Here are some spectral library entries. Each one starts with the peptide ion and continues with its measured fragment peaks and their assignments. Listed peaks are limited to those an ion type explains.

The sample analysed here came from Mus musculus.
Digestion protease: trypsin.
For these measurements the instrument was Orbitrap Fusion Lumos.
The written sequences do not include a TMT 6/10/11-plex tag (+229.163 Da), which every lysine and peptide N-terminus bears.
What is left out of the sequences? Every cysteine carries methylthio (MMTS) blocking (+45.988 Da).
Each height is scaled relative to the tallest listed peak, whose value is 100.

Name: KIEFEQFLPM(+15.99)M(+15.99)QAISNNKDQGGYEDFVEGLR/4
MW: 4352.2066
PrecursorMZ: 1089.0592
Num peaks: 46
120.081 6 imm F
175.119 8 y1
230.170 9 whole tag
245.096 8 internal-PM(+15.99)
345.225 14 y3
350.760 3 b2²⁺
392.131 3 internal-PM(+15.99)M(+15.99)
415.281 13 b3²⁺
474.268 4 y4
488.815 4 b4²⁺
520.190 2 internal-PM(+15.99)M(+15.99)Q
553.337 29 b5²⁺
573.336 2 y5
587.429 9 b1
617.366 100 b6²⁺
682.389 2 b7-NH3²⁺
690.901 65 b7²⁺
700.513 4 b2
720.404 27 y6
747.442 23 b8²⁺
829.555 8 b3
835.431 6 y7
921.465 2 y14²⁺
948.628 2 a4
964.474 3 y8
976.624 4 b4
978.486 5 y15²⁺
1035.509 5 y16²⁺
1070.513 2 y17-NH3²⁺
1077.671 3 a5
1079.024 10 y17²⁺
1079.525 16 y17²⁺ 13C
1105.665 12 b5
1127.543 3 y9
1135.567 8 y18²⁺
1171.084 3 y19²⁺
1171.585 8 y19²⁺ 13C
1205.725 3 a6
1233.724 12 b6
1241.579 4 y11
1352.615 4 y12-NH3
1352.797 4 a7
1369.637 8 y12
1380.792 14 b7
1484.663 3 y13
1493.876 9 b8
Confidence: almost certain

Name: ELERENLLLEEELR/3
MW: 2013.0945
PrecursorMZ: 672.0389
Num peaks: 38
102.055 14 imm E
158.092 11 y1-NH3
175.119 42 y1
230.170 33 whole tag
241.082 13 internal-EE-H2O
243.134 6 internal-LE
259.092 9 internal-EE
271.176 11 y2-NH3
288.203 88 y2
359.213 12 b1
379.224 14 b4²⁺
417.246 13 y3
472.297 9 b2
492.253 5 b6-NH3²⁺
500.767 17 b6²⁺
546.288 22 y4
557.309 15 b7²⁺
601.340 18 b3
613.851 31 b8²⁺
666.034 9 prec-H2O³⁺
666.362 14 prec-NH3³⁺
670.393 30 b9²⁺
675.328 14 y5
707.389 12 y11²⁺
734.914 58 b10²⁺
740.414 12 b4-NH3
788.415 49 y6
799.435 75 b11²⁺
828.451 16 y13²⁺
855.445 5 b12-NH3²⁺
863.956 100 b12²⁺
869.456 16 b5-NH3
901.498 32 y7
983.499 27 b6-NH3
1014.582 13 y8
1096.582 10 b7-NH3
1128.625 8 y9
1257.666 10 y10
Confidence: almost certain

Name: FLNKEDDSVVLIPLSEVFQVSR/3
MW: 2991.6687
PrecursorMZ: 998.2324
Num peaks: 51
120.081 10 imm F
175.119 7 y1
183.149 8 internal-IP-CO
211.144 5 internal-IP
217.082 3 internal-SE
230.170 26 whole tag
262.151 2 y2
276.134 3 internal-FQ
298.176 3 internal-PLS
316.150 2 internal-SEV
349.244 3 a1
361.220 2 y3
375.203 2 internal-VFQ
377.239 6 b1
427.219 7 internal-PLSE
481.315 3 b4²⁺
489.278 2 y4
490.322 4 b2
526.288 4 internal-PLSEV
545.836 4 b5²⁺
581.317 3 y10²⁺
603.350 24 b6²⁺
604.366 2 b3
636.347 4 y5
660.864 54 b7²⁺
673.356 2 internal-PLSEVF
695.375 6 b8-H2O²⁺
704.380 41 b8²⁺
735.415 9 y6
744.910 7 b9-H2O²⁺
753.914 64 b9²⁺
794.444 2 b10-H2O²⁺
803.448 86 b10²⁺
850.985 2 b11-H2O²⁺
851.483 3 b11-NH3²⁺
859.990 49 b11²⁺
864.456 5 y7
916.531 11 b12²⁺
951.489 18 y8
1064.574 8 y9
1143.617 4 y10-H2O
1161.626 100 y10
1274.710 13 y11
1320.715 3 b7
1387.792 11 y12
1407.751 3 b8
1486.862 6 y13
1506.820 3 b9
1605.890 2 b10
1672.964 2 y15
1673.967 3 y15 13C
Confidence: almost certain

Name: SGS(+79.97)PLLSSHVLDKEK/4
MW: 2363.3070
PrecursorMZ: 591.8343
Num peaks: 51
110.071 36 imm H
183.149 6 internal-PL-CO
197.103 4 internal-SH-CO
209.140 7 internal-HV-CO
211.144 4 internal-PL
225.098 6 internal-SH
230.170 30 whole tag
237.134 4 internal-HV
312.130 8 internal-SSH
317.202 4 b1
324.167 4 internal-SHV
374.223 6 b2
376.276 23 y1
411.198 5 internal-SSHV
431.792 36 y3²⁺
442.943 16 y7³⁺
443.245 71 b3-H3PO4
471.954 8 y8³⁺
489.306 17 y4²⁺
500.965 13 y9³⁺
505.319 8 y2
538.659 9 y10³⁺
538.994 9 y10³⁺ 13C
540.299 15 b4-H3PO4
541.222 8 b3
545.848 100 y5²⁺
567.340 26 prec-H3PO4⁴⁺
567.591 36 prec-H3PO4⁴⁺ 13C
579.281 4 b9-H2O²⁺
587.583 6 prec-NH3⁴⁺
587.834 4 prec-NH3⁴⁺ 13C
595.382 87 y6²⁺
608.704 9 y12³⁺
609.039 11 y12³⁺ 13C
653.383 27 b5-H3PO4
663.911 33 y7²⁺
698.425 4 y8-H2O²⁺
707.427 23 y8²⁺
723.364 15 a5
741.939 5 y9-H2O²⁺
750.943 58 y9²⁺
751.359 40 b5
766.466 7 b6-H3PO4
807.485 22 y10²⁺
853.499 4 b7-H3PO4
862.577 5 y3
864.444 10 b6
933.465 5 b7-H2O
940.530 9 b8-H3PO4
977.604 5 y4
1090.687 7 y5
Confidence: almost certain

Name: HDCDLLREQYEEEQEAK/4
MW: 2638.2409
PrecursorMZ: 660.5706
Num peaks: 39
101.071 6 imm Q
102.055 21 imm E
110.071 5 imm H
136.076 11 imm Y
224.160 4 y2²⁺
230.170 40 whole tag
240.098 12 internal-EQ-H2O
241.082 21 internal-EE-H2O
241.632 4 b2²⁺
258.108 9 internal-EQ
259.092 6 internal-EE
343.705 14 y4-H2O²⁺
367.229 9 b1
373.644 14 b4²⁺
376.276 78 y1
430.186 4 b5²⁺
447.313 100 y2
462.556 3 b9³⁺
482.256 17 b2
558.345 10 y3-H2O
564.778 5 b7²⁺
576.356 54 y3
629.300 6 b8²⁺
631.254 4 b3
687.388 19 y4-NH3
693.329 36 b9²⁺
704.414 14 y4
746.280 34 b4
774.861 22 b10²⁺
833.457 4 y5
839.381 41 b11²⁺
859.364 6 b5
894.898 3 b12-H2O²⁺
895.396 4 b12-NH3²⁺
903.903 47 b12²⁺
959.421 3 b13-H2O²⁺
968.424 26 b13²⁺
972.449 3 b6
1032.453 7 b14²⁺
Confidence: almost certain

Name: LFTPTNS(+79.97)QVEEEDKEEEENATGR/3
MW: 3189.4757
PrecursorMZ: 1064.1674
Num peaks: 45
102.055 3 imm E
158.092 2 y1-NH3
175.119 12 y1
199.108 2 internal-TP
230.170 39 whole tag
232.140 3 y2
241.082 5 internal-EE-H2O
259.092 5 internal-EE
315.259 13 a1
333.188 2 y3
343.254 27 b1
370.125 2 internal-EEE-H2O
388.135 3 internal-EEE
404.225 4 y4
462.328 4 a2
487.307 2 internal-KE
490.323 20 b2
518.268 9 y5
563.375 5 a3
573.360 4 b3-H2O
591.371 29 b3
647.311 5 y6
696.352 21 y10²⁺
753.865 4 y11²⁺
776.354 7 y7
789.471 6 b5
818.388 4 y12²⁺
882.905 6 y13²⁺
887.382 2 y8-H2O
903.514 5 b6
905.397 4 y8
938.420 2 y14-H2O²⁺
947.429 2 y14²⁺
972.536 6 b7-H3PO4
996.963 3 y15²⁺
1031.507 36 prec-H3PO4³⁺
1031.840 100 prec-H3PO4³⁺ 13C
1034.438 4 y9
1058.163 2 prec-H2O³⁺
1060.998 2 y16²⁺
1061.493 4 y16²⁺ 13C
1095.504 3 y17-H3PO4²⁺
1251.576 4 y20-H3PO4²⁺
1375.635 3 y22-H3PO4²⁺
1391.697 4 y10
Confidence: almost certain